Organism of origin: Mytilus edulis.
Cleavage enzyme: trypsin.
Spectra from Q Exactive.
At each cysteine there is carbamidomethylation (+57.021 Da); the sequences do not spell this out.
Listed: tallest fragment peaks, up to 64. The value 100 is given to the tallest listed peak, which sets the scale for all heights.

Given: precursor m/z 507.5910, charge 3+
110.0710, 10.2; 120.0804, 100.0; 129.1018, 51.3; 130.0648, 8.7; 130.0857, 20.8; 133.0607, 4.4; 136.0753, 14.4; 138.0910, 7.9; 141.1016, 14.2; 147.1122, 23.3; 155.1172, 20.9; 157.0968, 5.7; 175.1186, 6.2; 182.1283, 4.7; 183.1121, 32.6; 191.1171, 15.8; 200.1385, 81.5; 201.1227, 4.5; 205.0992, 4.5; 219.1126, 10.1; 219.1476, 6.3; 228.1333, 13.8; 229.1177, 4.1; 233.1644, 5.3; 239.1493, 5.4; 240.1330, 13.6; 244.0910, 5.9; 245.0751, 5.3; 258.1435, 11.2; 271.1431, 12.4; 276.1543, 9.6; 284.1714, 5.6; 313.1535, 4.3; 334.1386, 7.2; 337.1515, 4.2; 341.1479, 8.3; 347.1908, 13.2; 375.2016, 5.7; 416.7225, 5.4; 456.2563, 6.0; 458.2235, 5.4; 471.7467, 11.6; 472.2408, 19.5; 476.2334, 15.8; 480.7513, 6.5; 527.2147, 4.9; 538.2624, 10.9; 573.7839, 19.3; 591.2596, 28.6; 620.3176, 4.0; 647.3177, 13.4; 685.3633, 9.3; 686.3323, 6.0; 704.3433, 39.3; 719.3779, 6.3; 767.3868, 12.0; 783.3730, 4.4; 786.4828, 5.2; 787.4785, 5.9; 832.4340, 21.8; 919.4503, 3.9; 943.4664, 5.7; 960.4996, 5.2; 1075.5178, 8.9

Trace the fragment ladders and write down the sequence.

Since the precursor at m/z 507.5910 has charge 3+, its neutral mass is 1519.751 Da.

Start at 19.018 (water plus a proton) and follow the y series from the C-terminus:
y1 147.1122: +128.0944 = K
y2 276.1543: +129.0421 = E
y3 347.1908: +71.0365 = A
y4 476.2334: +129.0426 = E
y5 591.2596: +115.0262 = D
y6 704.3433: +113.0837 = L/I
y7 832.4340: +128.0907 = K
y8 960.4996: +128.0656 = Q
y9 1075.5178: +115.0182 = D
How far from the last y ion to MH+? 445.24 = an unassigned stretch

The b series is read from the N-terminus and starts from a proton (1.007):
b2 228.1333: +227.1260 = maybe A + R, or L/I + N, or Q + V; order not shown
b3 375.2016: +147.0683 = F

b 375.2016 plus y 1075.5178 differs from the neutral mass plus two protons by 71.05 = A

Sequence with mass gaps: <gap 227.1260>FADQKLDEAEK. Each L may be isoleucine.

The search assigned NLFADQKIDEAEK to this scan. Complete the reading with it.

- NL: calculated 227.127, observed 227.1260
Total: 1519.752 Da calculated, 1519.751 Da from the precursor.

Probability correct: 99%
Explained peaks: imm F at 120.08 | y1-H2O at 129.10 | y1-NH3 at 130.09 | y1 at 147.11 | int. FA-CO at 191.12 | a2 at 200.14 | int. ID-CO at 201.12 | int. FA at 219.11 | b2 at 228.13 | int. ID at 229.12 | int. DQ at 244.09 | int. DE at 245.08 | y2-H2O at 258.14 | y2 at 276.15 | int. FAD at 334.14 | y3 at 347.19 | b3 at 375.20 | y7++ at 416.72 | y4-H2O at 458.22 | y8-H2O++ at 471.75 | y8-NH3++ at 472.24 | y4 at 476.23 | y8++ at 480.75 | y9++ at 538.26 | y10++ at 573.78 | y5 at 591.26 | y11++ at 647.32 | y6-H2O at 686.33 | y6 at 704.34 | y7 at 832.43 | y8-NH3 at 943.47 | y8 at 960.50 | y9 at 1075.52